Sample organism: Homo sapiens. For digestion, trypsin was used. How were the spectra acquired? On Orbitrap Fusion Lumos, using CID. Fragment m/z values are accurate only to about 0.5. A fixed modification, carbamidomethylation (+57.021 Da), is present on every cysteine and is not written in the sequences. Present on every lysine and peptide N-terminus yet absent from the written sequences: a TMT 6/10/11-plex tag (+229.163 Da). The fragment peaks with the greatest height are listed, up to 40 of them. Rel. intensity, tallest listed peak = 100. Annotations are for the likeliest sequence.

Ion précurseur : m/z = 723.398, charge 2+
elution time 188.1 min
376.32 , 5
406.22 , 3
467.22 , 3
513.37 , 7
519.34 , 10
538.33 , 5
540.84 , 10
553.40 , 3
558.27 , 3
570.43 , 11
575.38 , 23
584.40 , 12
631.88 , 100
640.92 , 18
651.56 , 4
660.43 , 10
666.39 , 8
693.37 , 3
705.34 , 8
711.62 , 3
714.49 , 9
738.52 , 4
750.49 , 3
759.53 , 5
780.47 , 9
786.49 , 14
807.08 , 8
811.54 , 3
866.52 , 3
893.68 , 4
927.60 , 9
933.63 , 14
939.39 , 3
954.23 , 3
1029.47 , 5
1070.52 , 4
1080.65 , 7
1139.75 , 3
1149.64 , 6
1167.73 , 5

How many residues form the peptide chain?
Residue count: 11.

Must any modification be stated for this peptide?
No reportable modification.

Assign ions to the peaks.
y4+ 513.37
y5+ +F 660.43
y8+ +PGL 927.60
b3+ +TTS 519.34
b6+ +PGL 786.49
b7+ +F 933.63
b8+ +F 1080.65
b9+ +S 1167.73
b9-H2O+ 1149.64
a9+ 1139.75
precursor-H2O++ 714.49

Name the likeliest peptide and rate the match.
TTSPGLFFSLF (confident)